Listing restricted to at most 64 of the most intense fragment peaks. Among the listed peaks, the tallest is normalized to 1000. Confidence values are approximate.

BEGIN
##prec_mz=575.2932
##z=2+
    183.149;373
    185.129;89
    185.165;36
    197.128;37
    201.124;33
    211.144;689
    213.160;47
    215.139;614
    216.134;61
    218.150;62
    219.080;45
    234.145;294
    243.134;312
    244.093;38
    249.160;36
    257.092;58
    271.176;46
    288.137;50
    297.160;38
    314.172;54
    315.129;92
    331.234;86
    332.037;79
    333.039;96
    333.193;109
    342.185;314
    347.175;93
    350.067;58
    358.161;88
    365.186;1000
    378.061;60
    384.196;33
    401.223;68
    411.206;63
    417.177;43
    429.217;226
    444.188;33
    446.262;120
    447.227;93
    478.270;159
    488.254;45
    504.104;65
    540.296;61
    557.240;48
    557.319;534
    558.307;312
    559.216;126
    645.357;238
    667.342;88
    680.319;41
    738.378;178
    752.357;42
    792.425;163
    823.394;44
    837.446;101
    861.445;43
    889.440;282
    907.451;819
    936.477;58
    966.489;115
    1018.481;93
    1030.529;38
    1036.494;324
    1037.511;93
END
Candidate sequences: {"LES[Formyl]FAQDLAK": "90%"}
Mods: formylation on S3
Calculated mass: 1148.5714 Da
Matched intensity: 34%
Bonds covered: 7 of 9
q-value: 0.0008
Protein: Acetyl-CoA carboxylase (ACC1, Q00955)
Residues: 2191-2200
Organism: Saccharomyces cerevisiae
Precursor neutral mass: 1148.572 Da
Stretches of unproven order: A5-Q6, A9-K10
Peaks accounted for: y2-NH3 = 201.12, a2 = 215.14, y2 = 218.15, b2 = 243.13, AQD internal = 315.13, y3 = 331.23, b3 = 358.16, y4 = 446.26, y6 = 645.36, y7 = 792.43, y8-H2O = 889.44, y8 = 907.45, y9-H2O = 1018.48, y9 = 1036.49

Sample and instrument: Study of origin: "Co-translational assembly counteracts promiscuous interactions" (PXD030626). Origin (species): Saccharomyces cerevisiae. The study asks whether structural motifs in yeast nucleoporins drive co-translational assembly of nuclear pore subcomplexes. Quantitative mass spectrometry of StrepII-tagged Nsp1 pull-downs compared complex composition between Nup57 wild-type and Nup57 mutant strains (alpha-beta domain deletion and CCS1 chimeras with Nup82). Peptides were generated by digestion with trypsin. The data come from Orbitrap Fusion Lumos. These are deconvoluted peaks, so an ion of higher charge, the precursor included, can appear at its 1+ m/z.